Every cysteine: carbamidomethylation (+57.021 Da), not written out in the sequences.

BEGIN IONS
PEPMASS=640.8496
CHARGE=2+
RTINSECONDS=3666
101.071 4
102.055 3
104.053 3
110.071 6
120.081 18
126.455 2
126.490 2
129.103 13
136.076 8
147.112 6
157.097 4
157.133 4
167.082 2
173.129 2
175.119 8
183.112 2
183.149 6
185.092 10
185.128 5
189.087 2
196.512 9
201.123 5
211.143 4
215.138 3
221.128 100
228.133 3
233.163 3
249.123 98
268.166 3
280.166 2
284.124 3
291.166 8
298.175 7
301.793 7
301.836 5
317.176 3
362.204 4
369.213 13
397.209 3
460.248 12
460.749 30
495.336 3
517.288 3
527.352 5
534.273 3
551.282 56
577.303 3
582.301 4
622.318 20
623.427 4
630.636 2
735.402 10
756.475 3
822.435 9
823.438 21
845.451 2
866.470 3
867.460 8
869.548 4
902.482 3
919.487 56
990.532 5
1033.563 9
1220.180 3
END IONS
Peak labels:
- 147.112: y1
- 291.166: y3
- 551.282: y5
- 622.318: y6
- 735.402: y7
- 822.435: y8
- 919.487: y9
- 460.248: y9++
- 249.123: b2
- 362.204: b3
- 990.532: b9
- 129.103: y1-H2O
- 221.128: a2
- 157.097: internal PS-CO
- 157.133: internal LA-CO
- 167.082: internal PS-H2O
- 173.129: internal SL-CO
- 183.112: internal SL-H2O
- 183.149: internal LP-CO
- 185.092: internal PS
- 185.128: internal LA
- 201.123: internal SL
- 211.143: internal LP
- 280.166: internal LPS-H2O
- 298.175: internal LPS
- 369.213: internal PSLA
- 120.081: Imm-F
- 136.076: Imm-Y
Assignment: TFLPSLAPYSGK
Confidence in the match: 99%
Mods: none | Calculated monoisotopic mass: 1279.6812 Da | Precursor error: +2.7 ppm | Matched intensity: 73% | Residues whose order the peaks leave open: T1-F2, P8-Y9, S10-G11

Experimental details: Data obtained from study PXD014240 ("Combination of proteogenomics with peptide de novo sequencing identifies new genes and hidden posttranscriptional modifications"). Derived from Sordaria macrospora. The sample: strain: R19027 (wild type); genotype: wild type; genome: PRJNA391581; material: mycelium; time: 7 days; medium: BMM liquid medium; method: trypsin digestion, pH 8. Protease used: trypsin.